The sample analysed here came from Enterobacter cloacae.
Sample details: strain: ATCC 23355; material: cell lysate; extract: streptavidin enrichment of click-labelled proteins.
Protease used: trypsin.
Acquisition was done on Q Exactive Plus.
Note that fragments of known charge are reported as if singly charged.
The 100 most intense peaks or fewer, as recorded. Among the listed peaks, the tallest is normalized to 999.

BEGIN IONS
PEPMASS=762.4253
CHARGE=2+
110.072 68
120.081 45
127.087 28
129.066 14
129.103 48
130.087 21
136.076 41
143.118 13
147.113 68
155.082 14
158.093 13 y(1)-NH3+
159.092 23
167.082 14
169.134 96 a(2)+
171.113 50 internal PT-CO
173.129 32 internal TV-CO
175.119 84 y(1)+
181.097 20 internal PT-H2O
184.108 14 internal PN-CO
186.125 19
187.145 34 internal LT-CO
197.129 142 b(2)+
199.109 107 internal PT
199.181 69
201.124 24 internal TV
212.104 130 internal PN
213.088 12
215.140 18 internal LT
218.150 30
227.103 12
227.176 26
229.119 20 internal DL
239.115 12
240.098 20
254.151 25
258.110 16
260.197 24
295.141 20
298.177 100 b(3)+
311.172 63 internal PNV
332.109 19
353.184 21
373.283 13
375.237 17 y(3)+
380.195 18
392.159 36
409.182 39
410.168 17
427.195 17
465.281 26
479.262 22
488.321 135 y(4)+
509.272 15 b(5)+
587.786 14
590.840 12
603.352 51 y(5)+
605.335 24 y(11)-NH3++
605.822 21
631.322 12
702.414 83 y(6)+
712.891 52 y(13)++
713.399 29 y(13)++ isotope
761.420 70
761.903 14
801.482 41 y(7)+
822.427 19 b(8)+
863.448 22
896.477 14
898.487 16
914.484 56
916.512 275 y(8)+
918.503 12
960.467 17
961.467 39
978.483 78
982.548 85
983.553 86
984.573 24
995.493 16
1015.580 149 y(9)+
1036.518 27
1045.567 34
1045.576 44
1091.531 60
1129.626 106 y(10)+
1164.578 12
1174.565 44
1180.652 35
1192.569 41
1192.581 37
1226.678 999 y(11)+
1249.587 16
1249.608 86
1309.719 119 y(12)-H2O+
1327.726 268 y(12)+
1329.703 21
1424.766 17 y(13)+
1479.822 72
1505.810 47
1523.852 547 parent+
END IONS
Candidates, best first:
1. VPTPNVS[Formyl]VVDLTVR (prob. 90%)
Theoretical neutral mass: 1522.8355 Da; Mass error: +0.4 ppm; Share of listed intensity explained: 65%; Bond coverage: 12 of 13; Stretches of unproven order: T12-V13